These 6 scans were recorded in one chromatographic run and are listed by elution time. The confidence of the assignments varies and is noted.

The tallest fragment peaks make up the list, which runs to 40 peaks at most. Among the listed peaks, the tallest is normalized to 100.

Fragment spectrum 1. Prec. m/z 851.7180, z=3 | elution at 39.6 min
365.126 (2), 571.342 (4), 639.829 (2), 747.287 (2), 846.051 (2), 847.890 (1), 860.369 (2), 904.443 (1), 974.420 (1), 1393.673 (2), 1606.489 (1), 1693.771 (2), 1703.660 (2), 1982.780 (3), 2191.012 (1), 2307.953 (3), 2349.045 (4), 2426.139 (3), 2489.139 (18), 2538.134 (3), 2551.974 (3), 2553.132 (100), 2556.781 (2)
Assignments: 365.13: b3, 571.34: y5, 639.83: y11++, 747.29: b7, 846.05: precursor-NH3+++, 860.37: b8, 974.42: b9, 1393.67: y12, 1693.77: y15, 1982.78: b18, 2307.95: b21, 2349.05: y21, 2553.13: precursor
Possible sequences:
1. GFC(cam)TGSHINADDGM(ox)EM(ox)KVPVEVK - 0.90
Chemical formula: C106H169N29O38S3 | Calculated monoisotopic mass: 2552.1345 Da | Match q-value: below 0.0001 | Stretches of unproven order: G1-F2, T4-H7, A10-D11, G13-V18, P19-E21, V22-K23

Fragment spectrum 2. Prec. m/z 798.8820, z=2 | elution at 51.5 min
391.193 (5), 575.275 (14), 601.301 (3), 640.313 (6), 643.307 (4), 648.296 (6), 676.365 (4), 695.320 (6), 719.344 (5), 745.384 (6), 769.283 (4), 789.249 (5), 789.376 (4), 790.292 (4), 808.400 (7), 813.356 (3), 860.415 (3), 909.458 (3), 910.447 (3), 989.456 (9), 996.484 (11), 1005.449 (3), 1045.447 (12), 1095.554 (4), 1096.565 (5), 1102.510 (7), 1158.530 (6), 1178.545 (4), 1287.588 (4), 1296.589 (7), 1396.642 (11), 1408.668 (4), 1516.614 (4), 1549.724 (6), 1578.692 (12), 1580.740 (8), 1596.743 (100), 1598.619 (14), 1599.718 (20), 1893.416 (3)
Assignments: 643.31: y5, 648.30: y11++, 1045.45: y9, 1158.53: y10, 1287.59: b12, 1396.64: y12, 1596.74: precursor
Possible sequences:
1. SLTHLDGTEFADYK - 0.90
Chemical formula: C71H105N17O25 | Calculated monoisotopic mass: 1595.7468 Da | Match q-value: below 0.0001 | Stretches of unproven order: S1-L2, D6-E9, F10-D12, Y13-K14

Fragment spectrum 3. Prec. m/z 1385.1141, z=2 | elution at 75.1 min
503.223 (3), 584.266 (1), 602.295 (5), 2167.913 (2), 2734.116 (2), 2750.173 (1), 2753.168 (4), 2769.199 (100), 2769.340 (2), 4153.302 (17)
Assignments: 503.22: b5, 602.30: b6, 2167.91: y19, 2769.20: precursor
Possible sequences:
1. NSMAVVPNNSSMGLPNPC(cam)PDDYSFR - 0.60

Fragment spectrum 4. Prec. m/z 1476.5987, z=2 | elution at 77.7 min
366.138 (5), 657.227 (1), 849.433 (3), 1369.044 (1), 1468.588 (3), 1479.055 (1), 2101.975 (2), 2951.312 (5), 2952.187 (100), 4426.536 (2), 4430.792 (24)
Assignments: 849.43: y7, 2952.19: precursor
Possible sequences:
1. TDC(cam)PSGADEQFC(cam)IYSC(cam)PDPGQFLC(cam)K - 0.60

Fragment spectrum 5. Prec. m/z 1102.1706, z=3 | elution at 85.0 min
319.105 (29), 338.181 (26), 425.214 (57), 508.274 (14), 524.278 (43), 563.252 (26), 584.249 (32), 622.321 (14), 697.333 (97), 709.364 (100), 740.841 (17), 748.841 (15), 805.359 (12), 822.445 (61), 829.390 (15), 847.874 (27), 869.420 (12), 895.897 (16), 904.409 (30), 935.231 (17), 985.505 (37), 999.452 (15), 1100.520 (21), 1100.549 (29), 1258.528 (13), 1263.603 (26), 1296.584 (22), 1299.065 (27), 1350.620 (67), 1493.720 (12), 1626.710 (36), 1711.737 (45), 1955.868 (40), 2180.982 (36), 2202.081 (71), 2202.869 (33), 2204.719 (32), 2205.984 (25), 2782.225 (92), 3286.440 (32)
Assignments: 319.11: b3, 338.18: y2, 425.21: y3, 508.27: int. PPAIE, 524.28: y4, 584.25: b6, 622.32: int. PPAIEN, 697.33: b7, 709.36: y6, 822.45: y7, 985.51: y8, 1100.55: y9, 1263.60: y10, 1350.62: y11, 1493.72: y26++
Possible sequences:
1. C(cam)SAPPAIENGQLEEESLESYDYLNAVSYR - 0.90
Chemical formula: C142H214N36O53S | Calculated monoisotopic mass: 3303.4878 Da | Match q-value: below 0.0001 | Stretches of unproven order: C1-A3, P4-A6, E8-E18, N24-A25, Y28-R29

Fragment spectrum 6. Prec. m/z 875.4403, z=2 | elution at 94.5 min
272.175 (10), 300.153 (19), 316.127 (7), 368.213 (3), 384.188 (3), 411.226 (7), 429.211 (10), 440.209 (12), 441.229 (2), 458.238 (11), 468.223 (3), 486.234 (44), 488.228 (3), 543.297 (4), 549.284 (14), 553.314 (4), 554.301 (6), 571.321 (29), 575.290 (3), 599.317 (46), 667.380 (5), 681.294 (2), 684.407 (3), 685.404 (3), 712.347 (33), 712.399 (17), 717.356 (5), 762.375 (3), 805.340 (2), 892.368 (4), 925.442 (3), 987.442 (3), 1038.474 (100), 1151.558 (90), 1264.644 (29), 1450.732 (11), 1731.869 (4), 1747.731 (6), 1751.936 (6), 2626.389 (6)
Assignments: 300.15: b3, 316.13: int. EW, 429.21: int. LEW, 458.24: a4, 468.22: b4-H2O, 486.23: b4, 549.28: y5, 571.32: a5, 599.32: b5, 684.41: a6, 712.35: y6, 712.40: b6, 717.36: y11-NH3++, 1038.47: y8, 1151.56: y9, 1264.64: y10, 1450.73: y11
Possible sequences:
1. GLEWIIYYYSDSIK - 0.90
Chemical formula: C85H120N16O24 | Calculated monoisotopic mass: 1748.8661 Da | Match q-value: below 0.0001 | Source protein: Immunoglobulin V-set domain-containing protein (A0A8C1SV56) | Position in protein: 55-68 | Stretches of unproven order: G1-E3, S10-K14

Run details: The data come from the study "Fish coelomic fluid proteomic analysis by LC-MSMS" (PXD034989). Proteins were proteolysed with trypsin. Which instrument? timsTOF Pro.